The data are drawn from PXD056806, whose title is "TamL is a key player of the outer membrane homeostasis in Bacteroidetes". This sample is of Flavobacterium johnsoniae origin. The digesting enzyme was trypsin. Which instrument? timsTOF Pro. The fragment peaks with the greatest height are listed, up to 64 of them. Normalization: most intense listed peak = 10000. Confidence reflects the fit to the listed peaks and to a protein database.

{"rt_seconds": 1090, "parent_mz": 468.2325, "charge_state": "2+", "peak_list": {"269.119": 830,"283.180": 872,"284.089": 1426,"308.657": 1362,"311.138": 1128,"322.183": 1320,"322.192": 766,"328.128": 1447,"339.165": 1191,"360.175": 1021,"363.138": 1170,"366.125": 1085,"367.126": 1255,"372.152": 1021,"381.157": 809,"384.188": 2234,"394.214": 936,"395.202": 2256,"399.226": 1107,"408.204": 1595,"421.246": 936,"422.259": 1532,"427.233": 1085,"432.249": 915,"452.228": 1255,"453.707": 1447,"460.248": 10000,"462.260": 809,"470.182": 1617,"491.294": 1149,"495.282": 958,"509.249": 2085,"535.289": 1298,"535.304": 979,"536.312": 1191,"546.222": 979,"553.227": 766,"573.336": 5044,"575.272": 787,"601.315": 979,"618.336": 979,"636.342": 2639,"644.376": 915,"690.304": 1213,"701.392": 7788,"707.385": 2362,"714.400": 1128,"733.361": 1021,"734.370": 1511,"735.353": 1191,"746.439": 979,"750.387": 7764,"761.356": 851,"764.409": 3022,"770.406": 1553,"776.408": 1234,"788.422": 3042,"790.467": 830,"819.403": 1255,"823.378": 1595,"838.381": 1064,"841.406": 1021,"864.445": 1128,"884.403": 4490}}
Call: M[+15.9949]SGAIGVER
Reliability: high
Molecular formula: C37H66N12O14S
Monoisotopic mass: 934.4542 Da
Precursor error: -4.0 ppm
Intensity explained: 28%
Bond coverage: 6 of 8
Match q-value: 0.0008
Protein: Large ribosomal subunit protein bL19 (rplS, A5FHV5)
Protein positions: 65-73
Species: Flavobacterium johnsoniae
Observed mass: 934.450 Da
Order taken from the database: G6-E8
Peak identities:
y4 460.248
y5 573.336
y6 644.376
y7 701.392
y8 788.422
b4 363.138
b8 761.356
y8-H2O 770.406
internal IGVE 399.226